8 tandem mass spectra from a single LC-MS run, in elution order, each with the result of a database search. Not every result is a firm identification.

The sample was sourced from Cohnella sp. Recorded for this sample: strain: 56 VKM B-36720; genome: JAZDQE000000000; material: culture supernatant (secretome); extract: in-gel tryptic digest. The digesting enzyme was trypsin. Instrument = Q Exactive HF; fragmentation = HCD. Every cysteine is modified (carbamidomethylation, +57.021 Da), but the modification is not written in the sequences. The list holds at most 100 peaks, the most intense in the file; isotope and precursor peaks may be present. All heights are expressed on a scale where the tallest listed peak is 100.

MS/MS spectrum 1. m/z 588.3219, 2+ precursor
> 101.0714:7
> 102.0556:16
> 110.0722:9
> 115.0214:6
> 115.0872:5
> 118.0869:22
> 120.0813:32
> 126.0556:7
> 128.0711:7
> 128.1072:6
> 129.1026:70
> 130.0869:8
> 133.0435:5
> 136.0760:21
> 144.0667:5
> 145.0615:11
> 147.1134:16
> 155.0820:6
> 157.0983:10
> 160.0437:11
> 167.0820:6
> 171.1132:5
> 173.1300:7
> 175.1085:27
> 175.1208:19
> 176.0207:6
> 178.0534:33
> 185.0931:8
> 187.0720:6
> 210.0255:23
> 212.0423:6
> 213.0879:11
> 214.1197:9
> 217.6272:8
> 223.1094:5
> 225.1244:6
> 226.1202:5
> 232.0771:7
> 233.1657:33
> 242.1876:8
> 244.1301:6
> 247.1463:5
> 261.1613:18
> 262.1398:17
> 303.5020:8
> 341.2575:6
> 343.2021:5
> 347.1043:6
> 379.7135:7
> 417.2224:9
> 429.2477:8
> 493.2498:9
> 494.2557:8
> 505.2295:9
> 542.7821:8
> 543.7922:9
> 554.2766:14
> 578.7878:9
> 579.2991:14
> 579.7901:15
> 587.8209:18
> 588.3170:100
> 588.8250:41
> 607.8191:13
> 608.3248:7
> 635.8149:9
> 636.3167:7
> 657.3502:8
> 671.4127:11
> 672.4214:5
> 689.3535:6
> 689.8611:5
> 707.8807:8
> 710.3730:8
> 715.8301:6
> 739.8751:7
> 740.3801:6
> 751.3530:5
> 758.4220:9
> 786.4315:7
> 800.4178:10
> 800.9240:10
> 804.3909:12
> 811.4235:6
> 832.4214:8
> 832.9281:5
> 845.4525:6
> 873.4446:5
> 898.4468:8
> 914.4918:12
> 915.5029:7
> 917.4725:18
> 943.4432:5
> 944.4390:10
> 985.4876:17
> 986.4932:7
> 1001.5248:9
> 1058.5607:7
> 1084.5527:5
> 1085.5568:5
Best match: LKVSSGVN[Deamidated]GASGV
Probability: 80%
Ion assignments:
y(1)	118.0869
y(2)	175.1085
y(3)	262.1398
y(6)	505.2295
b(2)	242.1876
b(3)	341.2575
b(7)	671.4127
b(8)	786.4315
b(10)	914.4918
b(11)	1001.5248
b(12)	1058.5607
y(2)-H2O	157.0983
y(3)-H2O	244.1301
precursor²⁺	588.3170
b(7) isotope	672.4214
b(10) isotope	915.5029

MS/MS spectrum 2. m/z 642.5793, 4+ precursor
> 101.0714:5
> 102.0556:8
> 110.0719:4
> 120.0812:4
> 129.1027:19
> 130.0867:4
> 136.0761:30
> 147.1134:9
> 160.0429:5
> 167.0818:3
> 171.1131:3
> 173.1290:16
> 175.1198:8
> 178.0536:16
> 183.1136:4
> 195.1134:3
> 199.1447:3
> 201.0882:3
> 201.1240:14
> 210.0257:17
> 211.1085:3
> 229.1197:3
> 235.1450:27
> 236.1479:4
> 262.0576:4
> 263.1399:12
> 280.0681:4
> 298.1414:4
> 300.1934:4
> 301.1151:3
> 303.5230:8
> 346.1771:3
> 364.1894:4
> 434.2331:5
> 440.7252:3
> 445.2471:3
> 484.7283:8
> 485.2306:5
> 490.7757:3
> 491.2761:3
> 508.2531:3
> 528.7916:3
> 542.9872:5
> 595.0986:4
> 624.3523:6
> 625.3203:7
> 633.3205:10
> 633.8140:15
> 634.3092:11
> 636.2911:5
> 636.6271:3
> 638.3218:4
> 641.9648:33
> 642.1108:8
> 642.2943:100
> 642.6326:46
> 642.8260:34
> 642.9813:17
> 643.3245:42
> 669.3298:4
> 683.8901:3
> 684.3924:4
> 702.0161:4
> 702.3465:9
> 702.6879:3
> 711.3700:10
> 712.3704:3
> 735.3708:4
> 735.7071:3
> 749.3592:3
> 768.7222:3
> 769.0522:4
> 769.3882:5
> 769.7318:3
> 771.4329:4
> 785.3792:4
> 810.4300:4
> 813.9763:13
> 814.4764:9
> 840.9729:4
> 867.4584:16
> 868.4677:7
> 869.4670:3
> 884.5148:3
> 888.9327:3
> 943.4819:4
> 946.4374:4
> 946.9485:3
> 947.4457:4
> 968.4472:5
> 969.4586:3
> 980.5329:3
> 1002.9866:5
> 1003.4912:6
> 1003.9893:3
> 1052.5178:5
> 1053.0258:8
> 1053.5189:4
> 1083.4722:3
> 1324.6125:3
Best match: VYTVVLDAGHGGSDSGAIGVSGKYEK isolated at M+1
Probability: 90%
Explained intensity: 30% | Residues the ladder does not order: V1-Y2, A8-A17, S21-E25
Ion assignments:
y(1)	147.1134
y(6)	711.3700
y(7)	810.4300
y(8)	867.4584
y(8)²⁺	434.2331
y(9)	980.5329
y(9)²⁺	490.7757
y(19)²⁺	888.9327
y(20)²⁺	946.4374
y(21)²⁺	1002.9866
y(22)²⁺	1052.5178
y(22)³⁺	702.0161
y(24)³⁺	768.7222
b(2)	263.1399
b(3)	364.1894
y(1)-H2O	129.1027
y(1)-NH3	130.0867
y(3)-H2O²⁺	211.1085
b(3)-H2O	346.1771
b(4)-H2O	445.2471
b(16)-H2O²⁺	749.3592
a(2)	235.1450
int(TVV)	300.1934
immonium E	102.0556
immonium H	110.0719
immonium Y	136.0761
a(2) isotope	236.1479
y(9)²⁺ isotope	491.2761
y(22)³⁺ isotope	702.3465
y(6) isotope	712.3704
y(24)³⁺ isotope	769.0522
y(24)³⁺ 2nd isotope	769.3882
y(8) isotope	868.4677
y(8) 2nd isotope	869.4670
y(21)²⁺ isotope	1003.4912
y(21)²⁺ 2nd isotope	1003.9893
y(22)²⁺ isotope	1053.0258
y(22)²⁺ 2nd isotope	1053.5189

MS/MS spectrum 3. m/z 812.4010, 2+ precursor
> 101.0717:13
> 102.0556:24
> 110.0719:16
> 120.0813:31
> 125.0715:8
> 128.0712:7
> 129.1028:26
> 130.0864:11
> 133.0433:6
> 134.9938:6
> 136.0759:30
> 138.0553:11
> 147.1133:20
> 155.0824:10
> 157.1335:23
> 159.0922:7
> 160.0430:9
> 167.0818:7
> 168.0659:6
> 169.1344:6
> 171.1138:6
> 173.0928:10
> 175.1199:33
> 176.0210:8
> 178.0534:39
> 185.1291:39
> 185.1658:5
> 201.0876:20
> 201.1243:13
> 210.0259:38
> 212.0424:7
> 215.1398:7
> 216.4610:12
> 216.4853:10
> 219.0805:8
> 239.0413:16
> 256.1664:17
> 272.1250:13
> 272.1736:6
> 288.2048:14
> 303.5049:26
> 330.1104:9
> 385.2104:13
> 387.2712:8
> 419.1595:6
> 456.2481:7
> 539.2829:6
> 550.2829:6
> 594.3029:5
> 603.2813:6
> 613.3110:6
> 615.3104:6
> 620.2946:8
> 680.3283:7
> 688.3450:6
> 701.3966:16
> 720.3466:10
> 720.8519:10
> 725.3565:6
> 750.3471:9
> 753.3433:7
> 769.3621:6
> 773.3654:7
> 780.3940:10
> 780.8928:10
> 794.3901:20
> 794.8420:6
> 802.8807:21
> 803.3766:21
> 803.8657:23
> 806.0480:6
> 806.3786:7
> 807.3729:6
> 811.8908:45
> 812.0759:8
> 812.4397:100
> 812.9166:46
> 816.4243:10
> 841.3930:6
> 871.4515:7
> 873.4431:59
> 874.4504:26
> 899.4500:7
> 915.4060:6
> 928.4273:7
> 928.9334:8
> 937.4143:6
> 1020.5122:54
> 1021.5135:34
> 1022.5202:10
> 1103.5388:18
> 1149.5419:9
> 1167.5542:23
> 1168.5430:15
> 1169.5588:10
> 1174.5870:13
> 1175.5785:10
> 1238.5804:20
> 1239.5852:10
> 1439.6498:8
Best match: ALAEAM[Oxidation]FGDENAVIR isolated at M+1
Probability: 65%
Not ruled out: AIAEAM[Oxidation]FGDENAVIR isolated at M+1 [30%]
Ion assignments (top candidate):
y(1)	175.1199
y(2)	288.2048
y(3)	387.2712
y(6)	701.3966
y(7)	816.4243
y(8)	873.4431
y(9)	1020.5122
y(10)	1167.5542
y(11)	1238.5804
b(2)	185.1291
b(3)	256.1664
b(4)	385.2104
b(5)	456.2481
b(6)	603.2813
b(7)	750.3471
y(10)-H2O	1149.5419
y(11)-CH4SO	1174.5870
b(6)-CH4SO	539.2829
a(2)	157.1335
precursor-H2O²⁺	802.8807
int(AEA)	272.1250
int(AEAM[Oxidation])	419.1595
immonium E	102.0556
immonium F	120.0813
precursor-H2O²⁺ isotope	803.3766
y(8) isotope	874.4504
y(9) isotope	1021.5135
y(9) 2nd isotope	1022.5202
y(11) isotope	1239.5852

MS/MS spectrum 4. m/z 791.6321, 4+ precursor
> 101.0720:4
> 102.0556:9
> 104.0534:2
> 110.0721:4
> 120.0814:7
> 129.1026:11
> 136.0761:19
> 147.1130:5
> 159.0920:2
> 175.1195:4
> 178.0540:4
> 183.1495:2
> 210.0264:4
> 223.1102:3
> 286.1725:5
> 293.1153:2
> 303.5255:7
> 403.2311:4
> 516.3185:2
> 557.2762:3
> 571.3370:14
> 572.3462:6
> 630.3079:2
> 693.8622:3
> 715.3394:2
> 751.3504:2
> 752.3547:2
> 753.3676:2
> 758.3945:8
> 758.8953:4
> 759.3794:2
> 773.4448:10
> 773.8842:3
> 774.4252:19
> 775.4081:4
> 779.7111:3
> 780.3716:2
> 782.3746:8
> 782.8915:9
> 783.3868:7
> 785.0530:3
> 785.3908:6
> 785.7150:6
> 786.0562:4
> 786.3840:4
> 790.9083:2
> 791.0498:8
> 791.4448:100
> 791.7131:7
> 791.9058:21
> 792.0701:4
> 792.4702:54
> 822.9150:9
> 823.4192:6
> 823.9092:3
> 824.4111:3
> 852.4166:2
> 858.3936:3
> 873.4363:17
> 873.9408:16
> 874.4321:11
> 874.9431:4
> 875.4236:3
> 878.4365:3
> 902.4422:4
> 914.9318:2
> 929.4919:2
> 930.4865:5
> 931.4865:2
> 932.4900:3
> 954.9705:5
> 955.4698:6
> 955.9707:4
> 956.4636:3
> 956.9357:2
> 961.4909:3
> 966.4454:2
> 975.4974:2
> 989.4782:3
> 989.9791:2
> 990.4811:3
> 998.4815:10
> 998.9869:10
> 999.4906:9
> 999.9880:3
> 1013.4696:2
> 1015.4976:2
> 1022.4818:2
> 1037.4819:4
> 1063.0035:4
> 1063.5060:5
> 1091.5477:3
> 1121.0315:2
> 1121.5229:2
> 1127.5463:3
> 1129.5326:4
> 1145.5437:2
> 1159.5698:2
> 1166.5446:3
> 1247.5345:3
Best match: LKEGTESEYESYTEEERVNSMVPIWR isolated at M+2
Probability: 90%
Explained intensity: 28% | Residues the ladder does not order: L1-Y9, E15-V22, P23-W25
Ion assignments:
y(1)	175.1195
y(4)	571.3370
y(4)²⁺	286.1725
y(12)²⁺	758.3945
y(13)²⁺	822.9150
y(14)²⁺	873.4363
y(15)²⁺	954.9705
y(16)²⁺	998.4815
y(17)²⁺	1063.0035
b(9)	1037.4819
y(16)-H2O²⁺	989.4782
immonium E	102.0556
immonium M	104.0534
immonium Y	136.0761
immonium W	159.0920
y(12)²⁺ isotope	758.8953
y(13)²⁺ isotope	823.4192
y(14)²⁺ isotope	873.9408
y(15)²⁺ isotope	955.4698
y(15)²⁺ 2nd isotope	955.9707
y(16)-H2O²⁺ isotope	989.9791
y(16)-H2O²⁺ 2nd isotope	990.4811
y(16)²⁺ isotope	998.9869
y(16)²⁺ 2nd isotope	999.4906
y(16)²⁺ 3rd isotope	999.9880
y(17)²⁺ isotope	1063.5060

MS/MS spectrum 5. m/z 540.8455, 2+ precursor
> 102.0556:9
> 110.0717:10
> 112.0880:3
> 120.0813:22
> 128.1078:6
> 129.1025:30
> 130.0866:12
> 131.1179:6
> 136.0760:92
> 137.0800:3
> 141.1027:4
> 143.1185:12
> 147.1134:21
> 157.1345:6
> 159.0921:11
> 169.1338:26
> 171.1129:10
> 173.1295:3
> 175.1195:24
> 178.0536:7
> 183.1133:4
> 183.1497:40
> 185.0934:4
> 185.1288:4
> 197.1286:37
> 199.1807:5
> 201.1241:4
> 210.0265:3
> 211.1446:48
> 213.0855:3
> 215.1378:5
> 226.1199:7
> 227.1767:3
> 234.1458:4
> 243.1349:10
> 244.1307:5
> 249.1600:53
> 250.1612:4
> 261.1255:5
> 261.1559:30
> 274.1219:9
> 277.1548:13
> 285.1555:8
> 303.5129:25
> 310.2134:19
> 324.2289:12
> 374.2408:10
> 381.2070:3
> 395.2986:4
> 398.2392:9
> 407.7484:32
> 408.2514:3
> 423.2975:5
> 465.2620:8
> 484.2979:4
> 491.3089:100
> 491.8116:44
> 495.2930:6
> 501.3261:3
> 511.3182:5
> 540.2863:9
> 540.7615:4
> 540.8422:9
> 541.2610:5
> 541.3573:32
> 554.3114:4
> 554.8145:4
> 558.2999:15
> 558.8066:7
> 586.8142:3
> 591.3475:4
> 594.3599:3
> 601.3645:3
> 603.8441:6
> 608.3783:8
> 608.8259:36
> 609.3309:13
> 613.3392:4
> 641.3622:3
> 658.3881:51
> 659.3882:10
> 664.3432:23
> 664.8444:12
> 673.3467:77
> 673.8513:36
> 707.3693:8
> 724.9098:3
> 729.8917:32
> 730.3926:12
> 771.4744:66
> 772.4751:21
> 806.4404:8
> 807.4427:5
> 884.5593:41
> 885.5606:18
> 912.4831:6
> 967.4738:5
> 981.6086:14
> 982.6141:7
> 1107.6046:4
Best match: VPLIGNIINK
Probability: 99%
Mass error: +5.7 ppm | Explained intensity: 40% | Residues the ladder does not order: none
Ion assignments:
y(1)	147.1134
y(2)	261.1559
y(3)	374.2408
y(5)	601.3645
y(6)	658.3881
y(7)	771.4744
y(8)	884.5593
y(9)	981.6086
y(9)²⁺	491.3089
b(2)	197.1286
b(3)	310.2134
b(4)	423.2975
b(6)	594.3599
y(1)-H2O	129.1025
y(1)-NH3	130.0866
y(2)-NH3	244.1307
y(6)-NH3	641.3622
a(2)	169.1338
precursor²⁺	540.8422
int(IGN)	285.1555
int(PLI)	324.2289
int(LIGN)	398.2392
int(PLIGN)	495.2930
int(PLIGNI)	608.3783
y(9)²⁺ isotope	491.8116
y(6) isotope	659.3882
y(7) isotope	772.4751
y(8) isotope	885.5606
y(9) isotope	982.6141

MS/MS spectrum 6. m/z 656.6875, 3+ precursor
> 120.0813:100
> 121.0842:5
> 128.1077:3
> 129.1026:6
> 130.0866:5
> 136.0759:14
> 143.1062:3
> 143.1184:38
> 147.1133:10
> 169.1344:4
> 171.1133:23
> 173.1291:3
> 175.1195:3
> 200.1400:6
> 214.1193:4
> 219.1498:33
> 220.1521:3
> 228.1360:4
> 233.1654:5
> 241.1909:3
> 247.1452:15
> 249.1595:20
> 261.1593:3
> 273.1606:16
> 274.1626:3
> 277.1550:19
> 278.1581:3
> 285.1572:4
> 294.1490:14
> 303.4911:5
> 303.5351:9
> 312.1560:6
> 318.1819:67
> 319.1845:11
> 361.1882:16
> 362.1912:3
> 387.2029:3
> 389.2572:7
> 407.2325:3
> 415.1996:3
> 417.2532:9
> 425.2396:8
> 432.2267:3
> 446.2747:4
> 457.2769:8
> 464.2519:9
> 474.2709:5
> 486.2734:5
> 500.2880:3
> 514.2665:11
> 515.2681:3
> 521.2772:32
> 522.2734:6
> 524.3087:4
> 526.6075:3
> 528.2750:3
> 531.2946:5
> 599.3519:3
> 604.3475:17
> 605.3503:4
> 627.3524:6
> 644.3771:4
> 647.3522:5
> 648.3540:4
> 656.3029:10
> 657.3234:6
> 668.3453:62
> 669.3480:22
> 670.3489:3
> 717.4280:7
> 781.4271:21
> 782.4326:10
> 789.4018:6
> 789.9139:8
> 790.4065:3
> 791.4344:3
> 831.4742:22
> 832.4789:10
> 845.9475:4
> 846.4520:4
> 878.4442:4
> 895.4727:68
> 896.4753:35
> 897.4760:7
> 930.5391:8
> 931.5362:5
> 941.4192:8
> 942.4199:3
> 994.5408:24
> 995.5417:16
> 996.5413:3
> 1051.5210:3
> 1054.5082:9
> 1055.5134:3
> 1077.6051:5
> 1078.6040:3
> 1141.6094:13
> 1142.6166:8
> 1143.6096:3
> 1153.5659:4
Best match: LYLPVDLVISDDFKSDK isolated at M+1
Probability: 95%
Explained intensity: 22% | Residues the ladder does not order: L1-Y2, P4-L7, S10-D16
Ion assignments:
y(1)	147.1133
y(8)	941.4192
y(9)	1054.5082
y(10)	1153.5659
y(14)²⁺	789.4018
y(14)³⁺	526.6075
y(15)²⁺	845.9475
b(2)	277.1550
y(1)-H2O	129.1026
y(1)-NH3	130.0866
a(2)	249.1595
int(PVD)	312.1560
int(LPVD)	425.2396
int(PVDLV)	524.3087
immonium F	120.0813
immonium Y	136.0759
immonium F isotope	121.0842
b(2) isotope	278.1581
y(15)²⁺ isotope	846.4520
y(8) isotope	942.4199
y(9) isotope	1055.5134

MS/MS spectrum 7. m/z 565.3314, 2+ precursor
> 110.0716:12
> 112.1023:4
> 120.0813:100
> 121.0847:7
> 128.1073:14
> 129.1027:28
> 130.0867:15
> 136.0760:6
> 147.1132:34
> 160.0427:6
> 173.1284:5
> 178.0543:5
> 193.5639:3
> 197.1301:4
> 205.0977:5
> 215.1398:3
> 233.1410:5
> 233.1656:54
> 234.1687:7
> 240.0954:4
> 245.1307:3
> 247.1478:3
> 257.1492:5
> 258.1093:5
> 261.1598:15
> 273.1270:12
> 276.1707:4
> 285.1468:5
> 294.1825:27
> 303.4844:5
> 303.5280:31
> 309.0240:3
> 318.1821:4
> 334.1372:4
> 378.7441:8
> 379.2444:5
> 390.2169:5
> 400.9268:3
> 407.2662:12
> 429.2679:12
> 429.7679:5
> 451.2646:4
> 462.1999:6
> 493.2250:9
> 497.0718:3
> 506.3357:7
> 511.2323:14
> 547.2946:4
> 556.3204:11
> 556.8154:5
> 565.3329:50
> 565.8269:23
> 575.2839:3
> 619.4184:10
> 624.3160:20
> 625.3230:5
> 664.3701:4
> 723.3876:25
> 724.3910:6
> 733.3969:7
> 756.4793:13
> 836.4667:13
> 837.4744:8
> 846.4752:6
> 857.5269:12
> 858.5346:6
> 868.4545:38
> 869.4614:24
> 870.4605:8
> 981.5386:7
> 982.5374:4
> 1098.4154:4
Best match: [Formyl]-MLTHIVLFK
Probability: 90%
Mass error: +10.4 ppm | Explained intensity: 62% | Residues the ladder does not order: none
Ion assignments:
y(1)	147.1132
y(2)	294.1825
y(3)	407.2662
y(4)	506.3357
y(5)	619.4184
y(6)	756.4793
y(6)²⁺	378.7441
y(7)	857.5269
y(7)²⁺	429.2679
b(1)	160.0427
b(2)	273.1270
b(4)	511.2323
b(5)	624.3160
b(6)	723.3876
b(7)	836.4667
y(1)-H2O	129.1027
y(1)-NH3	130.0867
y(2)-H2O	276.1707
b(4)-H2O	493.2250
a(2)	245.1307
precursor-H2O²⁺	556.3204
int(LT-H2O)	197.1301
int(LT)	215.1398
int(LF-CO)	233.1656
int(LF)	261.1598
int(THIV)	451.2646
immonium H	110.0716
immonium F	120.0813
immonium F isotope	121.0847
int(LF-CO) isotope	234.1687
y(6)²⁺ isotope	379.2444
y(7)²⁺ isotope	429.7679
b(5) isotope	625.3230
b(6) isotope	724.3910
b(7) isotope	837.4744
y(7) isotope	858.5346

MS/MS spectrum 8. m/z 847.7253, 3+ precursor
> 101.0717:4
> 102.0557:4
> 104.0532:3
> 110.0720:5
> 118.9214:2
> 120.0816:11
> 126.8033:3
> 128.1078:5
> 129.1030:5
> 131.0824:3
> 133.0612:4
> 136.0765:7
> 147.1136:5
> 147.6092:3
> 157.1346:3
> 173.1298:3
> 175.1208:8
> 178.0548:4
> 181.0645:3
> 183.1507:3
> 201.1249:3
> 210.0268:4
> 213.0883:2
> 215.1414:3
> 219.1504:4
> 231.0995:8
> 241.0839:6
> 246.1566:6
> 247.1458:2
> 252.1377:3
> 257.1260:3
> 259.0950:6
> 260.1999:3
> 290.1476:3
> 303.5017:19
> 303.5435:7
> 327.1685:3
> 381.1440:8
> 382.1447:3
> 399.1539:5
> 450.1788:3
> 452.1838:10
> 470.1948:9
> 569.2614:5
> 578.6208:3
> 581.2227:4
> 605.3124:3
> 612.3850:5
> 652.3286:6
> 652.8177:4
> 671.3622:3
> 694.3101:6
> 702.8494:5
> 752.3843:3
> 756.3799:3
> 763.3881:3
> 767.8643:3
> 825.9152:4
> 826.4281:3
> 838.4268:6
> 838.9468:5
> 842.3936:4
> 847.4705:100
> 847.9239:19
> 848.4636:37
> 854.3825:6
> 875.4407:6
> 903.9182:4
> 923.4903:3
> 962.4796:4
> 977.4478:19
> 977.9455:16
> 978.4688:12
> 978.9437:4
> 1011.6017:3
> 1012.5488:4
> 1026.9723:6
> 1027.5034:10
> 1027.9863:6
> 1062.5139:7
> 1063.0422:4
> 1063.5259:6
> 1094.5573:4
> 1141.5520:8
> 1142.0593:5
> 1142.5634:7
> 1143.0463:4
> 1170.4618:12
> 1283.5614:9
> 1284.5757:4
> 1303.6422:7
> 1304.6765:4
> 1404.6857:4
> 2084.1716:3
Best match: EEGTAVFVSSHLLSEMELMCDR isolated at M+1
Probability: 99%
Explained intensity: 30% | Residues the ladder does not order: G3-T4, S9-L12, S14-E17
Ion assignments:
y(1)	175.1208
y(2)	290.1476
y(3)	450.1788
y(4)	581.2227
y(5)	694.3101
y(9)	1170.4618
y(10)	1283.5614
y(14)²⁺	854.3825
y(15)²⁺	903.9182
y(16)²⁺	977.4478
y(17)²⁺	1026.9723
y(18)²⁺	1062.5139
y(20)²⁺	1141.5520
b(2)	259.0950
b(2)-H2O	241.0839
b(4)-H2O	399.1539
b(5)-H2O	470.1948
b(6)-H2O	569.2614
a(1)	102.0557
a(2)	231.0995
immonium M	104.0532
immonium H	110.0720
immonium F	120.0816
y(16)²⁺ isotope	977.9455
y(20)²⁺ isotope	1142.0593
y(20)²⁺ 2nd isotope	1142.5634
y(10) isotope	1284.5757